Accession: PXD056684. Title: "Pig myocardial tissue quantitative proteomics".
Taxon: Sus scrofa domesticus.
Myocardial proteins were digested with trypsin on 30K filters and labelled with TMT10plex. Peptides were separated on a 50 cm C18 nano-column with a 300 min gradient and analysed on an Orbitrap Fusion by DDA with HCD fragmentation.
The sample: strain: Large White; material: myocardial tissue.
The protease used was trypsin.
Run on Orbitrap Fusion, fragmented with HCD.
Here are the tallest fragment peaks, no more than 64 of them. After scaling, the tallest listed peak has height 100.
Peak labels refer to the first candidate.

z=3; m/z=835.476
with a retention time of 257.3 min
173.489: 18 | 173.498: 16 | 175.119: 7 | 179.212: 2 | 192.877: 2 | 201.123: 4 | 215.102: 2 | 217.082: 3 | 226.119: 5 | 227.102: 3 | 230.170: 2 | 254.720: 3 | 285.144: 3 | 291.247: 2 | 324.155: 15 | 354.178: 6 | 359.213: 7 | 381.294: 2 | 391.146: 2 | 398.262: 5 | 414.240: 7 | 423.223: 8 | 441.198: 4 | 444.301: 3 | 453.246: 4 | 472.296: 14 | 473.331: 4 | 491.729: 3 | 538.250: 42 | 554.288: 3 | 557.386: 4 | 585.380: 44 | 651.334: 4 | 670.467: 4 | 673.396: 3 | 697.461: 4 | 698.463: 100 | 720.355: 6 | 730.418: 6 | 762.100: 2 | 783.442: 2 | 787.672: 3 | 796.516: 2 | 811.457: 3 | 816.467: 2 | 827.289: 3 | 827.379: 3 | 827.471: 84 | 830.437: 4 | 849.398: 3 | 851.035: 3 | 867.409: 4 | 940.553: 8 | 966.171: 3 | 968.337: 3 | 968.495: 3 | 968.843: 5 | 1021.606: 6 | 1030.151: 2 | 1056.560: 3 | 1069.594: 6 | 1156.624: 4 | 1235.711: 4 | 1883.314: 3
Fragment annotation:
* 175.119 = y(1) +R
* 673.396 = y(6)
* 730.418 = y(7) +G
* 827.471 = y(8) +P
* 414.240 = y(8)^2+
* 940.553 = y(9) +I
* 1069.594 = y(10) +E
* 1156.624 = y(11) +S
* 359.213 = b(1) +(tmt)-E
* 472.296 = b(2) +L
* 585.380 = b(3) +I
* 698.463 = b(4) +I
* 1021.606 = b(7) +PPE
* 1235.711 = b(9) +VD
* 444.301 = a(2)
* 557.386 = a(3)
* 670.467 = a(4)
* 201.123 = internal-LS
* 215.102 = internal-VD
* 217.082 = internal-SE
* 226.119 = internal-PGA
* 227.102 = internal-PE
* 324.155 = internal-PPE
* 354.178 = internal-PGAQ
* 423.223 = internal-PPEV
* 441.198 = internal-PEVD
* 453.246 = internal-PGAQV
* 538.250 = internal-PPEVD
* 554.288 = internal-PGAQVT
* 651.334 = internal-PPEVDL
* 230.170 = tag ion
Peptide: (tmt)-ELIIPPEVDLSEIPGAQVTVR, probability 99%
Modified residues: a TMT 6/10/11-plex tag on the N-terminus
Calculated mass: 2503.4100 Da
Backbone bonds with an ion: 13 of 20
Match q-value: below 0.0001
Observed mass: 2503.406 Da
Order not fixed by the main ion series: P5-E7, V8-D9, A16-V20